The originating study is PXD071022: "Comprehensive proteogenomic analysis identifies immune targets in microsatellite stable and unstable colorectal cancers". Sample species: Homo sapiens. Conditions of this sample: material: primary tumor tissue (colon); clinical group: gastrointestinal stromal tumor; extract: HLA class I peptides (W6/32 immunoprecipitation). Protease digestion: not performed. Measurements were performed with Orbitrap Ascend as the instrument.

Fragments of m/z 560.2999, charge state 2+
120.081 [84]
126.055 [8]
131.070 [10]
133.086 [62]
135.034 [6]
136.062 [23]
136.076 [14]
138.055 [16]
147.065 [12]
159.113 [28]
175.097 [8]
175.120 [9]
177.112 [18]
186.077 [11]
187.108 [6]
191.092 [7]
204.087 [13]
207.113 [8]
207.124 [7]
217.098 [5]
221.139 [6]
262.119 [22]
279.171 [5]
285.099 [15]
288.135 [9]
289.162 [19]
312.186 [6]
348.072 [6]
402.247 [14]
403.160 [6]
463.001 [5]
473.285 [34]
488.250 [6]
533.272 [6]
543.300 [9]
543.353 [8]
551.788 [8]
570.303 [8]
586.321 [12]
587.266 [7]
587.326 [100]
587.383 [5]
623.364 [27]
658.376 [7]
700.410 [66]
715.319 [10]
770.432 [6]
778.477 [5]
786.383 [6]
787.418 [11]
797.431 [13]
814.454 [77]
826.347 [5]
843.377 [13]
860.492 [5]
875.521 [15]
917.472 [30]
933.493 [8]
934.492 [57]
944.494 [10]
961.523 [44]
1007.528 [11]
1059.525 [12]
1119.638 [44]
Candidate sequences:
#1 ASFNLNAINR - confident
Calculated mass: 1118.5833 Da | Precursor mass error: +1.8 ppm | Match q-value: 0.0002 | From protein: Fructose-bisphosphate aldolase C (ALDOC, P09972) | Location: 280-289 | Protein's organism: Homo sapiens | Measured neutral mass: 1118.585 Da | Stretches of unproven order: A1-S2
Peak annotations:
120.081 [84] "imm F"
126.055 [8] "?"
131.070 [10] "?"
133.086 [62] "?"
135.034 [6] "?"
136.062 [23] "?"
136.076 [14] "?"
138.055 [16] "?"
147.065 [12] "?"
159.113 [28] "?"
175.097 [8] "?"
175.120 [9] "y1"
177.112 [18] "?"
186.077 [11] "?"
187.108 [6] "?"
191.092 [7] "?"
204.087 [13] "?"
207.113 [8] "?"
207.124 [7] "?"
217.098 [5] "?"
221.139 [6] "?"
262.119 [22] "int. FN"
279.171 [5] "?"
285.099 [15] "?"
288.135 [9] "b3-H2O"
289.162 [19] "y2"
312.186 [6] "?"
348.072 [6] "?"
402.247 [14] "y3"
403.160 [6] "b4-NH3"
463.001 [5] "?"
473.285 [34] "y4"
488.250 [6] "?"
533.272 [6] "b5"
543.300 [9] "?"
543.353 [8] "?"
551.788 [8] "precursor-NH3 2+"
570.303 [8] "y5-NH3"
586.321 [12] "?"
587.266 [7] "?"
587.326 [100] "y5"
587.383 [5] "?"
623.364 [27] "?"
658.376 [7] "?"
700.410 [66] "y6"
715.319 [10] "?"
770.432 [6] "?"
778.477 [5] "?"
786.383 [6] "?"
787.418 [11] "?"
797.431 [13] "y7-NH3"
814.454 [77] "y7"
826.347 [5] "?"
843.377 [13] "?"
860.492 [5] "?"
875.521 [15] "?"
917.472 [30] "?"
933.493 [8] "?"
934.492 [57] "?"
944.494 [10] "y8-NH3"
961.523 [44] "y8"
1007.528 [11] "?"
1059.525 [12] "?"
1119.638 [44] "?"